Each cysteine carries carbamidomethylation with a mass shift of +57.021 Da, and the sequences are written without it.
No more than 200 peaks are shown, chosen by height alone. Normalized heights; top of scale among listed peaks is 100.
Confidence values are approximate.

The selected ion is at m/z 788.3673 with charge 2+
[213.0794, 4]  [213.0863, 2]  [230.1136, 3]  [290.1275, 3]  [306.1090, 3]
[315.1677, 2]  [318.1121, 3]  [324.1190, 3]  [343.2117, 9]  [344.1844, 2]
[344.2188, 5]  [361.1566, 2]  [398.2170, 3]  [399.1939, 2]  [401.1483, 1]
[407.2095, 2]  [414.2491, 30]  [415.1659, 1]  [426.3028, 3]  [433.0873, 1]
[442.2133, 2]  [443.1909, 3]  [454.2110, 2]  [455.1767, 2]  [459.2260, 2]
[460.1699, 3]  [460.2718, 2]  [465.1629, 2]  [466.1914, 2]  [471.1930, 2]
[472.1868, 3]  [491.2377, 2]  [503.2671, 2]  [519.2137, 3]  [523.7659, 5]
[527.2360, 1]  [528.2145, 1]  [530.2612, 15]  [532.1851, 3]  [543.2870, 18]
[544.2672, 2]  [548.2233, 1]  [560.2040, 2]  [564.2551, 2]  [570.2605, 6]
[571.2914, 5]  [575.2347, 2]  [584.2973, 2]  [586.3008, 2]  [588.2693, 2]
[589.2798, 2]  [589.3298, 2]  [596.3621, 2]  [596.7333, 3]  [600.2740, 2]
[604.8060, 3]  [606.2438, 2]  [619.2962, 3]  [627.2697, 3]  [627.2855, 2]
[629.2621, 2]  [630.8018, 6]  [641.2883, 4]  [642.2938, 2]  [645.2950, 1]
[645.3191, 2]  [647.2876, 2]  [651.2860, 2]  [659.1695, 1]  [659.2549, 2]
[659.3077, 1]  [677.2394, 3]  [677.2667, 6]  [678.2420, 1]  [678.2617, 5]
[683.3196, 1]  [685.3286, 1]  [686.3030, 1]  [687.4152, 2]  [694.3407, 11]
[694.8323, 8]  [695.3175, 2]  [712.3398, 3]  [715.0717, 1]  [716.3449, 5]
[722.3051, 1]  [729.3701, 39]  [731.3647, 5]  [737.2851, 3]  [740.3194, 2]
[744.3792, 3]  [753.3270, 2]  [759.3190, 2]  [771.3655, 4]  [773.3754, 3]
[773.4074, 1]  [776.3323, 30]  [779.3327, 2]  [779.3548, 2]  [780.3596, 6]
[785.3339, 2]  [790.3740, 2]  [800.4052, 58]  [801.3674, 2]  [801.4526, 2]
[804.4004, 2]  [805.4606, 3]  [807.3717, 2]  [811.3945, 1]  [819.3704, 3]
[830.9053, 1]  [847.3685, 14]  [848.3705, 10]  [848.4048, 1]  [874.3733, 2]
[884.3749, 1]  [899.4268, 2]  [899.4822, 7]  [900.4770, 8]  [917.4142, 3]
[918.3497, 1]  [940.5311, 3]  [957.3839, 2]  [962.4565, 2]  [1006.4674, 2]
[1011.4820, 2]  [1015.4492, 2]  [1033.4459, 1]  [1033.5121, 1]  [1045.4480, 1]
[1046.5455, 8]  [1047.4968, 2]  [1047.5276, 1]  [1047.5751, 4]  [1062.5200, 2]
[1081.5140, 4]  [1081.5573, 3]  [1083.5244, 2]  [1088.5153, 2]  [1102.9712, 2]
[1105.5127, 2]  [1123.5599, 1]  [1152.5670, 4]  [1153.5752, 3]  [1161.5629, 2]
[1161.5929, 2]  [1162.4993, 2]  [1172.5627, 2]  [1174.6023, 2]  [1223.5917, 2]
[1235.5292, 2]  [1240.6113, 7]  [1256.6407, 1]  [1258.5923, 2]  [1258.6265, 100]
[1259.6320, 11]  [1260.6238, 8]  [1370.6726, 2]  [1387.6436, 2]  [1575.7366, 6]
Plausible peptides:
1. GMEPDFVAWEAPAR (prob. 0.99)
Modifications: none; Precursor mass error: +0.8 ppm; Bond coverage: 10 of 13; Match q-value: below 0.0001; Taxon: Caulobacter vibrioides; Order not shown by the fragments: G1-M2, P12-R14
Peak labels: PD internal = 213.0863, b3 = 318.1121, y3 = 343.2117, y4 = 414.2491, b4 = 415.1659, PDFV internal = 459.2260, y9^2 = 523.7659, PDFVA internal = 530.2612, y5 = 543.2870, b6-H2O = 659.2549, b6 = 677.2667, y12-H2O^2 = 685.3286, y12^2 = 694.3407, y6-NH3 = 712.3398, PDFVAW internal = 716.3449, y6 = 729.3701, b7 = 776.3323, precursor-H2O^2 = 779.3548, y7 = 800.4052, a8 = 819.3704, b8 = 847.3685, b8 13C = 848.3705, y8 = 899.4822, b9-H2O = 1015.4492, b9 = 1033.4459, y9 = 1046.5455, y10 = 1161.5629, b10 = 1162.4993, y11-H2O = 1240.6113, y11 = 1258.6265, y11 13C = 1259.6320, y12 = 1387.6436, precursor = 1575.7366

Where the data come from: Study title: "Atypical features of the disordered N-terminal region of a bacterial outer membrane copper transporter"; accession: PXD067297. Organism of origin: Caulobacter vibrioides NA1000. Recorded for this sample: strain: NA1000; medium: PYE. For digestion, trypsin was used. These spectra were measured on timsTOF Pro.